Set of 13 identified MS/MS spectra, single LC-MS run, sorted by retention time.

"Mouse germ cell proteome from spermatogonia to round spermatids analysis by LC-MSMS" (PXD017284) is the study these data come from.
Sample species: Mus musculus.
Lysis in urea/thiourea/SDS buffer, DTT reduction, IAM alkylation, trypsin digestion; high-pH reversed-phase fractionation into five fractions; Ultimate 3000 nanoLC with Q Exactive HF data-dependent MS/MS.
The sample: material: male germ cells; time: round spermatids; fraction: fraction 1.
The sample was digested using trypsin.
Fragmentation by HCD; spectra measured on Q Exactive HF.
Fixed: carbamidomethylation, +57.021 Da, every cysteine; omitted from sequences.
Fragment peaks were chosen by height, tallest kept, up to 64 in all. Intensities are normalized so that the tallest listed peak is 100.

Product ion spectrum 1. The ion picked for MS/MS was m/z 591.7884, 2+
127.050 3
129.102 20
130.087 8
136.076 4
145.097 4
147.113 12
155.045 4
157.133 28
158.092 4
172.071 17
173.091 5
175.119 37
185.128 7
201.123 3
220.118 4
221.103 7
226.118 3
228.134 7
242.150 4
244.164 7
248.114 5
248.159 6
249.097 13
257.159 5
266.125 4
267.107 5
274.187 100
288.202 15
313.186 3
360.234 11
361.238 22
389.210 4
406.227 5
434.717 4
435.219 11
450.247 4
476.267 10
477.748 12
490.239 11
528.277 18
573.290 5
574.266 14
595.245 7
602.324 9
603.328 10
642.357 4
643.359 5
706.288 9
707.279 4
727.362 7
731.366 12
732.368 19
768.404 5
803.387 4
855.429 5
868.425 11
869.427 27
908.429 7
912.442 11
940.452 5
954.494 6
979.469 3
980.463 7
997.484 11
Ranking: {"GNVGQSAYSATK": 0.90}
Mods: none | Chemical formula: C49H79N15O19 | Calculated mass: 1181.5677 Da | Precursor neutral mass: 1181.562 Da
Annotated peaks: y1-H2O = 129.102, y1-NH3 = 130.087, immonium Y = 136.076, y1 = 147.113, b2-NH3 = 155.045, b2 = 172.071, y2 = 248.159, y4 = 406.227, y7 = 727.362, y8 = 855.429, y9 = 912.442

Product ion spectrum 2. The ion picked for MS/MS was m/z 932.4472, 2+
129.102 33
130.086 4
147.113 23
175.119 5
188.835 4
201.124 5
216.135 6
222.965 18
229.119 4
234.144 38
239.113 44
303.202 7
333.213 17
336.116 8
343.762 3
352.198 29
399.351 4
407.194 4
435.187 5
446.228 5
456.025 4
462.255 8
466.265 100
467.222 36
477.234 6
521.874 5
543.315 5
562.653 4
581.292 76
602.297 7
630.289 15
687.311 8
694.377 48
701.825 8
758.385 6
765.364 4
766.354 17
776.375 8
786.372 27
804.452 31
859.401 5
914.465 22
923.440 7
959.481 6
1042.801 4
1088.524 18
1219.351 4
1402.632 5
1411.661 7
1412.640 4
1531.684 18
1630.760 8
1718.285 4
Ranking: {"SKEDRETLEGQEEVSK": 0.90}
Mods: none | Chemical formula: C75H126N22O33 | Calculated mass: 1862.8858 Da | Precursor neutral mass: 1862.880 Da
Annotated peaks: y1-H2O = 129.102, y1-NH3 = 130.086, y1 = 147.113, b2 = 216.135, y2 = 234.144, y3 = 333.213, y4 = 462.255, b12++ = 701.825, b13++ = 766.354, y7 = 776.375, b15++ = 859.401, p-H2O++ = 923.440, b8 = 959.481, b9 = 1088.524, b12 = 1402.632, b13 = 1531.684, b14 = 1630.760

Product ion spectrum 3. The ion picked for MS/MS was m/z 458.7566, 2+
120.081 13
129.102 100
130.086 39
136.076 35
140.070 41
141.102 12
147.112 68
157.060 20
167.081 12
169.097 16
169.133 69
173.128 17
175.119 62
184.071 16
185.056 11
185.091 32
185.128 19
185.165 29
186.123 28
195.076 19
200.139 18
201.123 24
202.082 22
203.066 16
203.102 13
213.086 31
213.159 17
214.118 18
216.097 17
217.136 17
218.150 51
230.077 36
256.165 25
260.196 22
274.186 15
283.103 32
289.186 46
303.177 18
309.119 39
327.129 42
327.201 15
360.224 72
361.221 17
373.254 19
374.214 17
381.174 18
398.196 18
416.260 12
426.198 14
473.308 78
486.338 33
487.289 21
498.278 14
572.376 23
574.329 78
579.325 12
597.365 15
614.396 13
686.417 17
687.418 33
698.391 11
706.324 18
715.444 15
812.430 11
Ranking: {"ETNVLAAAK": 0.99}
Mods: none | Chemical formula: C39H69N11O14 | Calculated mass: 915.5025 Da | Precursor neutral mass: 915.499 Da
Annotated peaks: y1-H2O = 129.102, y1-NH3 = 130.086, y1 = 147.112, y2-H2O = 200.139, y2-NH3 = 201.123, a2 = 203.102, b2-H2O = 213.086, internal AAA = 214.118, y2 = 218.150, internal LAA = 256.165, y3 = 289.186, b3-H2O = 327.129, internal NVL = 327.201, y4 = 360.224, b4-H2O = 426.198, y5 = 473.308, y6 = 572.376, y7 = 686.417

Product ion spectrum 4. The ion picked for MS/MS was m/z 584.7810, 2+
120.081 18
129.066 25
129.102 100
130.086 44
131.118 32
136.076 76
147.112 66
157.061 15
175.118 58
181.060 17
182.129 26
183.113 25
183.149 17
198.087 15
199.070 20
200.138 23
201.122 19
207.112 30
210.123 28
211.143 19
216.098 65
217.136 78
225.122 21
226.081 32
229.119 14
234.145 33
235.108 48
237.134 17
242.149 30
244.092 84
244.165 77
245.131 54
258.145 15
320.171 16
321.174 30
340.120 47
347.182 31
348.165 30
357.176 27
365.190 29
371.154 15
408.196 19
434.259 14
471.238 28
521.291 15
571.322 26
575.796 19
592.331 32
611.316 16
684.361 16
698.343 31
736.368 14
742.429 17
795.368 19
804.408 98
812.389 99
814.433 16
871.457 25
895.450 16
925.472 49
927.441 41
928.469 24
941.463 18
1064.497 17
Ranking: {"NEINSTSTFR": 0.99}
Mods: none | Chemical formula: C48H77N15O19 | Calculated mass: 1167.5520 Da | Precursor neutral mass: 1167.547 Da
Annotated peaks: immonium F = 120.081, y1 = 175.118, a2 = 216.098, b2-H2O = 226.081, b2 = 244.092, b3 = 357.176, y5 = 611.316, y6 = 698.343, y7-NH3 = 795.368, y7 = 812.389, y8 = 925.472

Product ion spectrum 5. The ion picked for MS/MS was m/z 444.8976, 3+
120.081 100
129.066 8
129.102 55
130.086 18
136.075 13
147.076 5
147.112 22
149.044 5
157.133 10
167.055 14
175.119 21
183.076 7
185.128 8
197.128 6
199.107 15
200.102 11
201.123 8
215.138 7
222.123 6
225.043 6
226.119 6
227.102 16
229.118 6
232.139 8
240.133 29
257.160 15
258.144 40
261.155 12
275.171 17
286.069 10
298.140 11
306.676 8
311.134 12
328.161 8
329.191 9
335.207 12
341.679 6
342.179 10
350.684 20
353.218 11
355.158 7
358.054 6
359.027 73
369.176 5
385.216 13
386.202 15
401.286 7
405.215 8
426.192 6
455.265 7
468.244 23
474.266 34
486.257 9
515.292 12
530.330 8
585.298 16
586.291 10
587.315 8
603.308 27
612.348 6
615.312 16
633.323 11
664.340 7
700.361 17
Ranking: {"EKLDFPEAQQK": 0.99}
Mods: none | Chemical formula: C59H93N15O20 | Calculated mass: 1331.6721 Da | Precursor neutral mass: 1331.671 Da
Annotated peaks: immonium F = 120.081, y1-H2O = 129.102, y1-NH3 = 130.086, y1 = 147.112, internal PE-CO = 199.107, internal AQ = 200.102, internal LD-CO = 201.123, internal PE = 227.102, internal LD = 229.118, b2-H2O = 240.133, y2-H2O = 257.160, b2 = 258.144, y2 = 275.171, internal PEA = 298.140, internal AQQ = 328.161, y6-H2O++ = 341.679, y6++ = 350.684, b3-H2O = 353.218, y3-H2O = 385.216, y3-NH3 = 386.202, b4-H2O = 468.244, y4 = 474.266, b4 = 486.257, y5-H2O = 585.298, y5 = 603.308, b5-H2O = 615.312, b5 = 633.323, y6 = 700.361

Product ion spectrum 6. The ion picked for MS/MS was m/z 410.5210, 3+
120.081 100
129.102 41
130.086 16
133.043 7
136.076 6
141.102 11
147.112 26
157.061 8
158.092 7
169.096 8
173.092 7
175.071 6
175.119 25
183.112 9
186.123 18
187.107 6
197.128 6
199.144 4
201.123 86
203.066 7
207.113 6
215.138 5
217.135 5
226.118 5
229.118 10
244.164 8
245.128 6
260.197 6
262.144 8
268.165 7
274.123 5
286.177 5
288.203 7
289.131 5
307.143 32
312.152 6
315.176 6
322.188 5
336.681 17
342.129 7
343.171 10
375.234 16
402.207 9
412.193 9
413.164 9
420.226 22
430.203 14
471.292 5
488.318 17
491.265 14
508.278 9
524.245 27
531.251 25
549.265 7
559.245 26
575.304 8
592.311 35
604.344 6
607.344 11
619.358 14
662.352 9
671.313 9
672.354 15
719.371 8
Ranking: {"RGESEFDSFR": 0.99}
Mods: none | Chemical formula: C52H76N16O19 | Calculated mass: 1228.5473 Da | Precursor neutral mass: 1228.541 Da
Annotated peaks: immonium F = 120.081, y1-NH3 = 158.092, y1 = 175.119, a3 = 315.176, y2 = 322.188, b3 = 343.171, a4 = 402.207, b4-H2O = 412.193, b4 = 430.203, y4 = 524.245, a5 = 531.251, b5 = 559.245, y5 = 671.313

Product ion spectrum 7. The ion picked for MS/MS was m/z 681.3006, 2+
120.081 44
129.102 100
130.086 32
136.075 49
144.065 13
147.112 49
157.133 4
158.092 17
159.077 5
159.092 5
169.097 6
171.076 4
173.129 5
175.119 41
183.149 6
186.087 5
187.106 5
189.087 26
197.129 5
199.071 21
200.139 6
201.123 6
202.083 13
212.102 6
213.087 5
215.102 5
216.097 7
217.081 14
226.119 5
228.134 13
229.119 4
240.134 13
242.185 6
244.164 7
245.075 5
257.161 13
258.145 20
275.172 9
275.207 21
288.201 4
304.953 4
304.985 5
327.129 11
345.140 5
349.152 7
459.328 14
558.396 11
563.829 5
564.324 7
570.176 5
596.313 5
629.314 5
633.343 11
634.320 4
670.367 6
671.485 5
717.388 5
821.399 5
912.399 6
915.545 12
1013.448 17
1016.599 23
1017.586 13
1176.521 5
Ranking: {"NAYTDYSDSVAR": 0.90}
Mods: none | Chemical formula: C57H84N16O23 | Calculated mass: 1360.5895 Da | Precursor neutral mass: 1360.587 Da
Annotated peaks: immonium Y = 136.075, a2 = 158.092, y1 = 175.119, b2 = 186.087, b3 = 349.152, y6 = 634.320, y8 = 912.399, y9 = 1013.448, y10 = 1176.521

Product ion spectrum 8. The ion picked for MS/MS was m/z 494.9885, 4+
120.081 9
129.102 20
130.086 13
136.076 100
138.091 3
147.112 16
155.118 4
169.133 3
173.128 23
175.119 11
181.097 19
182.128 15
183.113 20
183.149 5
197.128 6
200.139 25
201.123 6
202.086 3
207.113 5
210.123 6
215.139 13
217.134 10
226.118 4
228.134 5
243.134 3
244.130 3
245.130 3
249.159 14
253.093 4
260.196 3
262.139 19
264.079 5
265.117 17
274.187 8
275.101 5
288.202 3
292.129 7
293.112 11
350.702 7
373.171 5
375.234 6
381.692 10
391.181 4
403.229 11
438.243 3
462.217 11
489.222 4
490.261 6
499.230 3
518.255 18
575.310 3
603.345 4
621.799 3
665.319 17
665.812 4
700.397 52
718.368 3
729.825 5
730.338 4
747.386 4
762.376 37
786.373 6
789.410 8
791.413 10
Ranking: {"LYELESHRDQMIAEDK": 0.99}
Mods: none | Chemical formula: C84H133N23O30S | Calculated mass: 1975.9309 Da | Precursor neutral mass: 1975.925 Da
Annotated peaks: y1-H2O = 129.102, y1-NH3 = 130.086, immonium Y = 136.076, y1 = 147.112, y2-H2O = 244.130, a2 = 249.159, y2 = 262.139, y3-H2O = 373.171, y3 = 391.181, y4 = 462.217, y5 = 575.310, y10++ = 621.799, y11++ = 665.319, y12++ = 729.825, y13++ = 786.373

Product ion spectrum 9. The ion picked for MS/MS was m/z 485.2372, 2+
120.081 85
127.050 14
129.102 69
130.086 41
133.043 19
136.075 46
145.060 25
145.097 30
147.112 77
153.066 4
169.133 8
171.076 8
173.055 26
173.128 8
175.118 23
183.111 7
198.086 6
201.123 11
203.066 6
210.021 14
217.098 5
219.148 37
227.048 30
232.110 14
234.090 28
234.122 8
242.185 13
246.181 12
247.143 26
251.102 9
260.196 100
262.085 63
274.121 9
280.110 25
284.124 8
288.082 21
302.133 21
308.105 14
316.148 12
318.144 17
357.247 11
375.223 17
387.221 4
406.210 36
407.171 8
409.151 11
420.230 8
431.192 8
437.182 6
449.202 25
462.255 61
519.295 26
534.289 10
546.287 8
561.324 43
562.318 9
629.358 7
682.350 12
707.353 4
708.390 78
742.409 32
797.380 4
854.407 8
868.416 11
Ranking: {"TCFVSDLK": 0.99}
Mods: only the fixed ones | Chemical formula: C42H68N10O14S | Calculated mass: 968.4637 Da | Precursor neutral mass: 968.460 Da
Annotated peaks: immonium F = 120.081, y1-H2O = 129.102, y1-NH3 = 130.086, immonium C(cam) = 133.043, y1 = 147.112, internal SD = 203.066, internal FV-CO = 219.148, a2 = 234.090, y2-H2O = 242.185, internal FV = 247.143, y2 = 260.196, b2 = 262.085, internal CF-CO = 280.110, internal VSD-H2O = 284.124, internal VSD = 302.133, internal CF = 308.105, internal SDL = 316.148, y3 = 375.223, internal CFV = 407.171, b3 = 409.151, internal FVSD = 449.202, y4 = 462.255, y5 = 561.324, y6 = 708.390, y7 = 868.416

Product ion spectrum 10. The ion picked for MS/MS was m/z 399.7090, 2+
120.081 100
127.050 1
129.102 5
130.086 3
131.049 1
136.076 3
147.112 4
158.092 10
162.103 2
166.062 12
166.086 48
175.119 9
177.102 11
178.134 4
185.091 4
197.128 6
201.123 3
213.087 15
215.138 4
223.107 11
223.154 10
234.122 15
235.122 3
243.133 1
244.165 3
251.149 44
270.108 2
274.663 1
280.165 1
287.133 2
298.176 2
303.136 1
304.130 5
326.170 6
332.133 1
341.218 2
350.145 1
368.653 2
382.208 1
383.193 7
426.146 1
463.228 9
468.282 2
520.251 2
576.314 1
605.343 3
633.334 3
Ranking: {"LHPDLGF": 0.95}
Mods: none | Chemical formula: C38H55N9O10 | Calculated mass: 797.4072 Da | Precursor neutral mass: 797.403 Da
Annotated peaks: immonium F = 120.081, y1 = 166.086, internal PD-CO = 185.091, internal PD = 213.087, y2 = 223.107, a2 = 223.154, b2 = 251.149, internal PDL = 326.170, internal HPD = 350.145, internal PDLG = 383.193, b4 = 463.228, b5 = 576.314, a6 = 605.343, b6 = 633.334

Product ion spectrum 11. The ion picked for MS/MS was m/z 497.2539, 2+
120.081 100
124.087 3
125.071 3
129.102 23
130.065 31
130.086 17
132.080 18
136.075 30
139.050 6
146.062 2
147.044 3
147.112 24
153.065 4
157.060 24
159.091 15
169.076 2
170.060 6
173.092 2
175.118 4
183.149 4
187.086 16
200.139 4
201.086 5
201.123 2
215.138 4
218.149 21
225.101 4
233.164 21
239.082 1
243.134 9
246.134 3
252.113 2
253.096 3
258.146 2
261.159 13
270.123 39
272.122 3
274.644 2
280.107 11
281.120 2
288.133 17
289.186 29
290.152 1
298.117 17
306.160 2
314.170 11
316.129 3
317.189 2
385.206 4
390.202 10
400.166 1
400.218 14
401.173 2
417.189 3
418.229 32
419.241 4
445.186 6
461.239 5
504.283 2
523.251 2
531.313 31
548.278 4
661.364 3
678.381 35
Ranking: {"EWFLEAAK": 0.99}
Mods: none | Chemical formula: C48H68N10O13 | Calculated mass: 992.4967 Da | Precursor neutral mass: 992.493 Da
Annotated peaks: immonium F = 120.081, y1-H2O = 129.102, y1-NH3 = 130.086, y1 = 147.112, immonium W = 159.091, internal EA-CO = 173.092, y2-H2O = 200.139, internal EA = 201.086, y2-NH3 = 201.123, internal LE-CO = 215.138, y2 = 218.149, internal FL-CO = 233.164, internal LE = 243.134, internal FL = 261.159, internal EAA = 272.122, a2 = 288.133, y3 = 289.186, b2-H2O = 298.117, internal LEA = 314.170, b2 = 316.129, internal LEAA = 385.206, internal FLE = 390.202, y4-H2O = 400.218, y4 = 418.229, b3-H2O = 445.186, internal FLEA = 461.239, y5 = 531.313, y6 = 678.381

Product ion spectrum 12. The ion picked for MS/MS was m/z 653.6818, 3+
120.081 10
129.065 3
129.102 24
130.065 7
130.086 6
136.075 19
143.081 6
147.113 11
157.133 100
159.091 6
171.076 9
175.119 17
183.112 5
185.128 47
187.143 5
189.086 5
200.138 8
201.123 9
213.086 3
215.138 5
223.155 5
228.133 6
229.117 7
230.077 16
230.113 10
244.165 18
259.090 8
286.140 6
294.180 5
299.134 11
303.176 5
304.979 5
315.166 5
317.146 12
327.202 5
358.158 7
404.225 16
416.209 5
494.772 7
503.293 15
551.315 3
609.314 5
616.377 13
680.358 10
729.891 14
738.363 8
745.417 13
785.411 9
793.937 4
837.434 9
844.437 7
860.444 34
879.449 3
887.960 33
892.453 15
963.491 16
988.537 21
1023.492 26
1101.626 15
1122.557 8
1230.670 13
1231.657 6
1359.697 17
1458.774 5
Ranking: {"ALSTQVEELKDELVTQR": 0.99}
Mods: none | Chemical formula: C83H143N23O31 | Calculated mass: 1958.0320 Da | Precursor neutral mass: 1958.024 Da
Annotated peaks: a2 = 157.133, internal ST-H2O = 171.076, y1 = 175.119, internal LS-H2O = 183.112, b2 = 185.128, internal ST = 189.086, internal QV-CO = 200.138, internal LS = 201.123, internal QV = 228.133, internal VE = 229.117, internal TQ = 230.113, a3 = 244.165, internal EE = 259.090, internal STQ-H2O = 299.134, y2 = 303.176, internal STQ = 317.146, internal VEE = 358.158, y3 = 404.225, y8++ = 494.772, y4 = 503.293, y9++ = 551.315, y5 = 616.377, y11++ = 680.358, y12++ = 729.891, y6 = 745.417, y13-NH3++ = 785.411, y14++ = 844.437, y7 = 860.444, y15-NH3++ = 879.449, y15++ = 887.960, y8 = 988.537, y9 = 1101.626, y10 = 1230.670, y11 = 1359.697, y12 = 1458.774

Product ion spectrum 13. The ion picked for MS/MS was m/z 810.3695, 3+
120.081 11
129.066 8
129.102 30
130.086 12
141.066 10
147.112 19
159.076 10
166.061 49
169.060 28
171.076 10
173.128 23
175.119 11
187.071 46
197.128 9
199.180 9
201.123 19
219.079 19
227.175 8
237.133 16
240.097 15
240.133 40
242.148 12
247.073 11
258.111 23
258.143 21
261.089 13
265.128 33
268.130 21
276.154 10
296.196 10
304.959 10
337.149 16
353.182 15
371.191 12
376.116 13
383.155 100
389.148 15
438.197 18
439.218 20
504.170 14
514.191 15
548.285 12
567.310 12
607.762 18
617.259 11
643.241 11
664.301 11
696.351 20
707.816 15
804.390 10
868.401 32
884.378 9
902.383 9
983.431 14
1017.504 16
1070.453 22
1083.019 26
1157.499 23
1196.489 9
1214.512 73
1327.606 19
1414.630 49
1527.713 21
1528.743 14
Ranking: {"EGVDMEQLLSLGSSDGDEKYEK": 0.99}
Mods: none | Chemical formula: C101H161N25O42S | Calculated mass: 2428.0952 Da | Precursor neutral mass: 2428.087 Da
Annotated peaks: y1-H2O = 129.102, y1-NH3 = 130.086, y1 = 147.112, a2 = 159.076, b2-H2O = 169.060, internal LS-CO = 173.128, b2 = 187.071, internal LL-CO = 199.180, internal LS = 201.123, internal DM-CO = 219.079, internal LL = 227.175, internal QL = 242.148, internal DM = 247.073, a3 = 258.143, internal ME = 261.089, b3-H2O = 268.130, y2 = 276.154, internal EQL-H2O = 353.182, internal EQL = 371.191, internal DME = 376.116, b4-H2O = 383.155, internal MEQ = 389.148, y3 = 439.218, internal DMEQ = 504.170, b5-H2O = 514.191, y4 = 567.310, y11++ = 607.762, b6-H2O = 643.241, y12++ = 664.301, y5 = 696.351, y13++ = 707.816, y7 = 868.401, b8-H2O = 884.378, b8 = 902.383, y8 = 983.431, y9 = 1070.453, y10 = 1157.499, y11-H2O = 1196.489, y11 = 1214.512, y12 = 1327.606, y13 = 1414.630, y14 = 1527.713